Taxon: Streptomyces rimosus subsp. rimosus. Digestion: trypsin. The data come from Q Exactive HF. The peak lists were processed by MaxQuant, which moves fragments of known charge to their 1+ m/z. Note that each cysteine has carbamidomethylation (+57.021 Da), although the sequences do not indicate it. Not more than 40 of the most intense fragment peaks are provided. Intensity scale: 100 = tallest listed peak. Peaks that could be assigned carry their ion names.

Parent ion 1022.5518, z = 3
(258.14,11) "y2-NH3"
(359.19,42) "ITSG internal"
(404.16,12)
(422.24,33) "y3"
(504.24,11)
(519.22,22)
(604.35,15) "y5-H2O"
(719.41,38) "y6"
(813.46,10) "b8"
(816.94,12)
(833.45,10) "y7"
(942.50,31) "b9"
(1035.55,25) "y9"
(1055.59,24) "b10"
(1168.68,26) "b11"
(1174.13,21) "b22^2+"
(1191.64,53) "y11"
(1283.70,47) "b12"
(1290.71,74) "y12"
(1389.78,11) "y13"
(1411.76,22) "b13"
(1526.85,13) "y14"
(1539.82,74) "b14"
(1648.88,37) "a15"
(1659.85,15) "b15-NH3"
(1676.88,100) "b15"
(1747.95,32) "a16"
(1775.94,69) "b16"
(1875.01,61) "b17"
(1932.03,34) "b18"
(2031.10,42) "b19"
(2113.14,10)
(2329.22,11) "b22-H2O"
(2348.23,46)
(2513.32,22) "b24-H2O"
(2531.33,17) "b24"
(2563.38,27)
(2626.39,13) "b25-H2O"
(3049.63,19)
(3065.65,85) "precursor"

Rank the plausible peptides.
RITSGNLAELIDQQHVVGVTTNPSIFQK
Estimated probability: 0.99

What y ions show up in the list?
y3, y6, y7, y9, y11, y12, y13 and y14.

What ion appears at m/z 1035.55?
m/z: 1035.55 | Ion: y9 | Description: the last 9 residues (TTNPSIFQK), charge 1+

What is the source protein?
Transaldolase (tal2, A0ABY3ZE15), residues 24 to 51.

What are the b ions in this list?
b8, b9, b10, b11, b12, b13, b14, b15, b16, b17, b18, b19, b22 and b24.